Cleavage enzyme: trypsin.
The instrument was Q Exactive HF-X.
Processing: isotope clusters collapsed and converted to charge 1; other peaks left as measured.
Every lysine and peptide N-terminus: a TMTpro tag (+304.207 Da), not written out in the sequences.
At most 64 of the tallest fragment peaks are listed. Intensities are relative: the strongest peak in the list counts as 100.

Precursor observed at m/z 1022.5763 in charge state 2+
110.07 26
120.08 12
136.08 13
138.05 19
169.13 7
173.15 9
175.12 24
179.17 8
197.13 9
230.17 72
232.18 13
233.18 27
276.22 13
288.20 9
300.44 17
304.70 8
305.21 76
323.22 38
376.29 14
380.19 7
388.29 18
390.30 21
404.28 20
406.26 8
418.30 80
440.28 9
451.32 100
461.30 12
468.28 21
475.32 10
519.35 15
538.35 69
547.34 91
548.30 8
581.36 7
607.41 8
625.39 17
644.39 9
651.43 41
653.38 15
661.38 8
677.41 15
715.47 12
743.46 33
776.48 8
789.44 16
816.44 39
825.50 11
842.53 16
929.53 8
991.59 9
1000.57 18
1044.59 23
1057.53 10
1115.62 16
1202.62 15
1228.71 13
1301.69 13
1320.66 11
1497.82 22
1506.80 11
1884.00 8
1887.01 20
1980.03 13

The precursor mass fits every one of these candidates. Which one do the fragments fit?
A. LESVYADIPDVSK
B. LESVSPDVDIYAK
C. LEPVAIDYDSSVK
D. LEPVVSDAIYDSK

Option D.

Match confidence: 0.99
Matched peaks: 136.08 [Y immonium]; 169.13 [int(PV-CO)]; 197.13 [int(PV)]; 305.21 [tag ion]; 390.30 [a1]; 418.30 [b1]; 451.32 [y1]; 519.35 [a2]; 538.35 [y2]; 547.34 [b2]; 644.39 [b3]; 653.38 [y3]; 715.47 [a4]; 743.46 [b4]; 816.44 [y4]; 842.53 [b5]; 929.53 [y5]; 1000.57 [y6]; 1044.59 [b7]; 1115.62 [b8]; 1202.62 [y8]; 1228.71 [b9]; 1301.69 [y9]; 1497.82 [y11]; 1506.80 [b11]